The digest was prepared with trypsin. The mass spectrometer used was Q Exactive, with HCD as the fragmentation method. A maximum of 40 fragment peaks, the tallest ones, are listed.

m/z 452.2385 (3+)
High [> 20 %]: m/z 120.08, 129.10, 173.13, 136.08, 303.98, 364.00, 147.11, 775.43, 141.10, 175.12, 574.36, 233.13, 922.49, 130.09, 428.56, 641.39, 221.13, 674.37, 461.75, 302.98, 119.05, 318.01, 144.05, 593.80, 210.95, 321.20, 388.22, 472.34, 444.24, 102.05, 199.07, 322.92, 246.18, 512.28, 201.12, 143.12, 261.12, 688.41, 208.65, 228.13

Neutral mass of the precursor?
M = (m/z − 1.00728) × 3 = 1353.694 Da.

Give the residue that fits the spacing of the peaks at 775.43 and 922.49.
Gap of 147.06 observed, consistent with residue mass 147.07 for phenylalanine (F).

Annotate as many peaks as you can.
imm. E 102.05
imm. F 120.08
imm. Y 136.08
a(2) 141.10
y(1) 175.12
y(3)²⁺ 208.65
y(6)²⁺ 388.22
y(10)³⁺ 428.56
y(7)²⁺ 461.75
y(8)²⁺ 512.28
y(9)²⁺ 593.80
y(5) 674.37
y(6) 775.43
y(7) 922.49

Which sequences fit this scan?
APYTFTEELKR [very high]